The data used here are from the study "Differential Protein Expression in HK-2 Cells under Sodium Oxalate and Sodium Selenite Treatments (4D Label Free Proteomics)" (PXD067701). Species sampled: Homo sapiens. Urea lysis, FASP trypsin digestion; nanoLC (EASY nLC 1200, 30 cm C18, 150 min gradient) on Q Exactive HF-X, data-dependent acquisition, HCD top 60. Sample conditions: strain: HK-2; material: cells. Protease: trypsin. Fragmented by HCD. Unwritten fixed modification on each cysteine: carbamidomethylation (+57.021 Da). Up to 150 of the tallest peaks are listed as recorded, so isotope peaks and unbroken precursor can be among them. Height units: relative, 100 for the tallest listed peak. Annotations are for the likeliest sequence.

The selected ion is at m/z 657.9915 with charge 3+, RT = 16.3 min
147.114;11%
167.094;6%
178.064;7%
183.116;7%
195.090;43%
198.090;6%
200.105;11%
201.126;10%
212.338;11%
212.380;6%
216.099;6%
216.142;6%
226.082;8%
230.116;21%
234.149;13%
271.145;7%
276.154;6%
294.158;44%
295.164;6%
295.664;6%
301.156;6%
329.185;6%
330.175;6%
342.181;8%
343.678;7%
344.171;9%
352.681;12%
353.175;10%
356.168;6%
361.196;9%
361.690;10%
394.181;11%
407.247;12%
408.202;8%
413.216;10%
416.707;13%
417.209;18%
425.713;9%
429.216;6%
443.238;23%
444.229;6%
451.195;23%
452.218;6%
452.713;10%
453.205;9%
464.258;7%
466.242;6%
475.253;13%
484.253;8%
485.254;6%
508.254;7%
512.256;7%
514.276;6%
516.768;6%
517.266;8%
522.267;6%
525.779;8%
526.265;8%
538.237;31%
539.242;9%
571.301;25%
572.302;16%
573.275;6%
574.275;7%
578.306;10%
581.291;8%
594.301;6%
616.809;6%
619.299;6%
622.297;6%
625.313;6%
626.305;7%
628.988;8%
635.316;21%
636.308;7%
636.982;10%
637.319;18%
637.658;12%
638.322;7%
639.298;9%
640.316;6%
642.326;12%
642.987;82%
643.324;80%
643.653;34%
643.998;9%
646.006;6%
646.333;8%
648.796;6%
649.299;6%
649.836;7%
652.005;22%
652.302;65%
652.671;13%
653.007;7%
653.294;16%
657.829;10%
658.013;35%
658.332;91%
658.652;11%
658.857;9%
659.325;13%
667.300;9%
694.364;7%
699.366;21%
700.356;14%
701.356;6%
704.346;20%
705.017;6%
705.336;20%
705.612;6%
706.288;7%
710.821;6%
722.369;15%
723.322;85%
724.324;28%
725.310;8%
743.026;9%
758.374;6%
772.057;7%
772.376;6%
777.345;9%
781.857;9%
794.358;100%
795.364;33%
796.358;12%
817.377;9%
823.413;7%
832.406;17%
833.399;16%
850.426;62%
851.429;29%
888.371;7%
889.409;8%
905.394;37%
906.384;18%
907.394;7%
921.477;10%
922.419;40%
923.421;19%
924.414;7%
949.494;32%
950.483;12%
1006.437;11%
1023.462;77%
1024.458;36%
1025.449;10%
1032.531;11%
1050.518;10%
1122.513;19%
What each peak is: 147.114 y1 +K, 234.149 y2 +S, 394.181 y3 +C, 451.195 y4 +G, 538.237 y5 +S, 723.322 y7 +AN, 794.358 y8 +A, 922.419 y9 +Q, 1023.462 y10 +T, 1122.513 y11 +V, 195.090 b2 +GH, 294.158 b3 +V, 407.247 b4 +L, 464.258 b5 +G, 578.306 b6 +N, 635.316 b7 +G, 722.369 b8 +S, 361.690 b8++, 850.426 b9 +Q, 425.713 b9++, 949.494 b10 +V, 475.253 b10++, 1050.518 b11 +T, 525.779 b11++, 625.313 b13++ +QA, 706.288 y7-NH3, 905.394 y9-NH3, 452.713 y9-H2O++, 453.205 y9-NH3++, 1006.437 y10-NH3, 276.154 b3-H2O, 704.346 b8-H2O, 705.336 b8-NH3, 352.681 b8-H2O++, 353.175 b8-NH3++, 832.406 b9-H2O, 833.399 b9-NH3, 416.707 b9-H2O++, 417.209 b9-NH3++, 466.242 b10-H2O++, 1032.531 b11-H2O, 516.768 b11-H2O++, 517.266 b11-NH3++, 581.291 b12-NH3++, 616.809 b13-NH3++, 167.094 a2, 652.302 precursor-NH3+++, 183.116 int VT-H2O, 198.090 int SQ-H2O, 200.105 int QA, 201.126 int VT, 216.099 int SQ, 230.116 int TQ, 271.145 int QAA, 301.156 int TQA, 329.185 int QVT, 342.181 int LGNG, 295.164 b3 isotope, 539.242 y5 isotope, 724.324 y7 isotope, 795.364 y8 isotope, 851.429 b9 isotope, 923.421 y9 isotope, 1024.458 y10 isotope
Hits: {"GHVLGNGSQVTQAANSGCSK": "confident, 99%"}
PTMs: only the fixed ones
Chemical formula: C78H130N28O30S
Calculated mass: 1970.9228 Da
Error: +15.1 ppm
Backbone bonds with an ion: 17 of 19
From protein: Leucine zipper protein 1 (LUZP1, Q86V48)
Neutral mass: 1970.953 Da
Order taken from the database: G1-H2, A14-N15